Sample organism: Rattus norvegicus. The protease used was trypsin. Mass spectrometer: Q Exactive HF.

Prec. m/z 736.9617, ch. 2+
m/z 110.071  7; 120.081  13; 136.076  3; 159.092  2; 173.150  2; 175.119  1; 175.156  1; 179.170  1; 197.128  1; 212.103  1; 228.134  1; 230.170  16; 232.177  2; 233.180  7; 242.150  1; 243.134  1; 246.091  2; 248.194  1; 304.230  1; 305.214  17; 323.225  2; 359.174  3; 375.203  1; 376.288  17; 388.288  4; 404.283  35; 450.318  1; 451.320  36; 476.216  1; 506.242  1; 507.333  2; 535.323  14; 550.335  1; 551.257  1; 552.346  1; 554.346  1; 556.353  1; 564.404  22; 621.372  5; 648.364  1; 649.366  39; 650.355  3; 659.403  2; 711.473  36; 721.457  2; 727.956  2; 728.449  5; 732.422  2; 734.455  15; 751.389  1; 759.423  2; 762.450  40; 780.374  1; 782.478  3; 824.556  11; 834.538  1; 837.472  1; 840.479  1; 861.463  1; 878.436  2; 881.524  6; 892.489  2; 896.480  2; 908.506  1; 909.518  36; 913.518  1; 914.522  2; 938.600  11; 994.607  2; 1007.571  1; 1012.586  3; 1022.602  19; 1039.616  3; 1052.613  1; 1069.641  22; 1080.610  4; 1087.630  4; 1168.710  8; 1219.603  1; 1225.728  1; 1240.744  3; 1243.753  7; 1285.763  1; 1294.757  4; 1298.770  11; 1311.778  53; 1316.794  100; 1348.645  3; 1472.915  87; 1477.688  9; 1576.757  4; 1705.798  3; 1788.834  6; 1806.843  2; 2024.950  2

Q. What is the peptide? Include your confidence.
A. [TMTpro]-VMNIFLK[TMTpro] (confident)

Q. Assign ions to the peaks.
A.
* 120.081 = imm(F)
* 228.134 = int NI
* 246.091 = int MN
* 305.214 = cleaved tag
* 359.174 = int MNI
* 375.203 = int NIF
* 376.288 = a1
* 404.283 = b1
* 451.320 = y1
* 506.242 = int MNIF
* 507.333 = a2
* 535.323 = b2
* 564.404 = y2
* 621.372 = a3
* 649.366 = b3
* 711.473 = y3
* 727.956 = precursor-H2O²⁺
* 728.449 = precursor-NH3²⁺
* 734.455 = a4
* 762.450 = b4
* 824.556 = y4
* 881.524 = a5
* 892.489 = b5-NH3
* 909.518 = b5
* 938.600 = y5
* 994.607 = a6
* 1022.602 = b6
* 1052.613 = y6-NH3
* 1069.641 = y6
* 1472.915 = precursor

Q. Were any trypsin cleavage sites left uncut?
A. No, none.

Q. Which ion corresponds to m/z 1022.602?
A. The ion observed at m/z 1022.602 is b6. It represents the first 6 residues (VMNIFL), charge 1+.

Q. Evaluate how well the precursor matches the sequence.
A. +0.4 ppm, based on a calculated m/z of 736.9614.